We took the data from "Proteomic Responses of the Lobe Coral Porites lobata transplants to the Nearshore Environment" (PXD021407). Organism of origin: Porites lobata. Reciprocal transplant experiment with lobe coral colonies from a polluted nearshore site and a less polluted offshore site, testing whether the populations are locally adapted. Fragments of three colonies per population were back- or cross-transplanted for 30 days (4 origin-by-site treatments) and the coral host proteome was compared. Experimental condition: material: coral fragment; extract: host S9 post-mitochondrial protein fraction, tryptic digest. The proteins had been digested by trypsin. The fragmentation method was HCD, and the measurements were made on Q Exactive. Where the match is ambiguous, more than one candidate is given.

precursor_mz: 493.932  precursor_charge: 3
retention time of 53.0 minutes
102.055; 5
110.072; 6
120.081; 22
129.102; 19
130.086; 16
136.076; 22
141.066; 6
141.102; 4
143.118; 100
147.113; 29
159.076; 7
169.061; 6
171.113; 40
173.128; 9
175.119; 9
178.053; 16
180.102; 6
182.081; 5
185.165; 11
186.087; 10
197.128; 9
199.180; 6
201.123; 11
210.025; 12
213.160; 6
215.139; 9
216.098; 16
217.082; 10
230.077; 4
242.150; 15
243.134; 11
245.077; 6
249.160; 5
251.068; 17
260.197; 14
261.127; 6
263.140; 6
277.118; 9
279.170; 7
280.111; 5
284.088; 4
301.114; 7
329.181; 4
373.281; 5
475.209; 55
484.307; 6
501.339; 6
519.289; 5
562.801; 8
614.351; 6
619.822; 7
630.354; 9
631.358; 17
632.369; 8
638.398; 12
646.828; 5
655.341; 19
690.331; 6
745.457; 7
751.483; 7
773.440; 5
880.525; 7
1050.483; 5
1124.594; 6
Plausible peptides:
1) AVANDEELHQLLK 99%
Modifications: none | Elemental formula: C64H106N18O22 | Share of listed intensity explained: 50% | Bonds covered: 10 of 12 | Source protein: Macro domain-containing protein (PLOB_00001435, A0ABN8Q2Z4) | Precursor neutral mass: 1478.774 Da | Cleavage: one end was not made by the enzyme
What each peak is: 147.113 [y1] | 260.197 [y2] | 373.281 [y3] | 501.339 [y4] | 638.398 [y5] | 751.483 [y6] | 880.525 [y7] | 1124.594 [y9] | 562.801 [y9^2] | 619.822 [y10^2] | 655.341 [y11^2] | 171.113 [b2] | 242.150 [b3] | 129.102 [y1-H2O] | 130.086 [y1-NH3] | 646.828 [y11-NH3^2] | 143.118 [a2] | 186.087 [internal-AN] | 215.139 [internal-EL-CO] | 217.082 [internal-DE-CO] | 230.077 [internal-ND] | 243.134 [internal-EL] | 245.077 [internal-DE] | 301.114 [internal-AND] | 102.055 [E immonium] | 110.072 [H immonium]